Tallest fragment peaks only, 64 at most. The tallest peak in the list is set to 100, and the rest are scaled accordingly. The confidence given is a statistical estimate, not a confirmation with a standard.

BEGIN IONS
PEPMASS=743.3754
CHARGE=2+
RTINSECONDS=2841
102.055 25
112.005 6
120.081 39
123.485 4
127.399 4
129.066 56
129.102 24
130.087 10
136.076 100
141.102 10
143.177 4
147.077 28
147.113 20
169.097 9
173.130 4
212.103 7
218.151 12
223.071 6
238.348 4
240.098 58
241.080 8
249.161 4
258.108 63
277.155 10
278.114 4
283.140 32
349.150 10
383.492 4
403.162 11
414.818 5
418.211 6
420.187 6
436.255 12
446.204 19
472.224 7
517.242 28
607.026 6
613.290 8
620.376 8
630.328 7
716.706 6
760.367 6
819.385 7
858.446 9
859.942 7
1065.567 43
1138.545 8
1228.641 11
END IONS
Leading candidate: EQYPANYAIFAAK 99%
Modified residues: none; Monoisotopic mass: 1484.7300 Da; Precursor error: +4.2 ppm; Share of listed intensity explained: 73%; Cleavages seen: 6 of 12; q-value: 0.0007; Protein match: Uncharacterized protein (TPE_1204, S6A8E7)
Ion assignments: a1 at 102.055 | immonium F at 120.081 | y1-H2O at 129.102 | y1-NH3 at 130.087 | immonium Y at 136.076 | internal PA-CO at 141.102 | y1 at 147.113 | internal PA at 169.097 | y2 at 218.151 | b2-H2O at 240.098 | b2-NH3 at 241.080 | b2 at 258.108 | internal NY at 278.114 | internal PAN at 283.140 | internal ANY at 349.150 | b3-H2O at 403.162 | internal ANYA at 420.187 | y4 at 436.255 | internal YPAN at 446.204 | internal PANYA at 517.242 | y6 at 620.376 | internal PANYAI at 630.328 | y10 at 1065.567 | y11 at 1228.641

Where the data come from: Recorded for this sample: organism: Treponema pedis; material: cell pellet. Enzyme used for proteolysis: trypsin. Instrument | Q Exactive.